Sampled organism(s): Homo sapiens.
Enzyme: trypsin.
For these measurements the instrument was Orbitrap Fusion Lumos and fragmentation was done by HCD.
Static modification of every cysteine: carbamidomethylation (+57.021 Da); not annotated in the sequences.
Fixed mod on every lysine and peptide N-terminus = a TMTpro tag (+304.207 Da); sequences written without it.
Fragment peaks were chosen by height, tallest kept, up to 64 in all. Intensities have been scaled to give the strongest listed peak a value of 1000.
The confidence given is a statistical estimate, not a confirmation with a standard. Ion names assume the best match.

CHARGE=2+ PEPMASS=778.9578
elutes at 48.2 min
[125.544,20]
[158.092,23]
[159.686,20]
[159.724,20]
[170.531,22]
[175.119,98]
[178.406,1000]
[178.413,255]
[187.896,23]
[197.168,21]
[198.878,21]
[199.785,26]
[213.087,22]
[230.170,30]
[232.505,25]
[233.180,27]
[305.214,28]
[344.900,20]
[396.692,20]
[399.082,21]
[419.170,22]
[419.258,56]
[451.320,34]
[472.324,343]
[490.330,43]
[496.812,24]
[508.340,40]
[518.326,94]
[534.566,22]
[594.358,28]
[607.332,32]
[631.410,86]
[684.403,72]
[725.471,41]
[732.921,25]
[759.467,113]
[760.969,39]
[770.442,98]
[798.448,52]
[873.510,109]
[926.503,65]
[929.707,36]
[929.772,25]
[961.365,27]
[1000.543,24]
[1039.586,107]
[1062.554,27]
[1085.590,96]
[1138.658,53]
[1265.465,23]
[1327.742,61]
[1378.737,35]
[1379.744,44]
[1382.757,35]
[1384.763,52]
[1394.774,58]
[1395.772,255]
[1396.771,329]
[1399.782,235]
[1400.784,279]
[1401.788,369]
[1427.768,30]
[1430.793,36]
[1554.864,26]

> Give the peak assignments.
175.12 = y1 +R; 472.32 = y4 +LAL; 684.40 = y6 +PD; 798.45 = y7 +N; 926.50 = y8 +Q; 1039.59 = y9 +L; 1138.66 = y10 +V; 419.26 = b1 +N; 518.33 = b2 +V; 631.41 = b3 +L; 759.47 = b4 +Q; 873.51 = b5 +N; 1085.59 = b7 +PD; 158.09 = y1-NH3; 490.33 = a2; 770.44 = prec-NH3 2+; 305.21 = tag ion

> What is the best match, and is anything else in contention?
NVLQNPDLALR (0.99)

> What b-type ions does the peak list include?
b1, b2, b3, b4, b5 and b7.

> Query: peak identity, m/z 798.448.
You are looking at y7 at m/z 798.448, which corresponds to the last 7 residues (NPDLALR), charge 1+.

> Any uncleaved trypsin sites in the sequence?
No, none.

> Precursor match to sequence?
The mass error is +0.2 ppm, as the calculated m/z is 778.9576.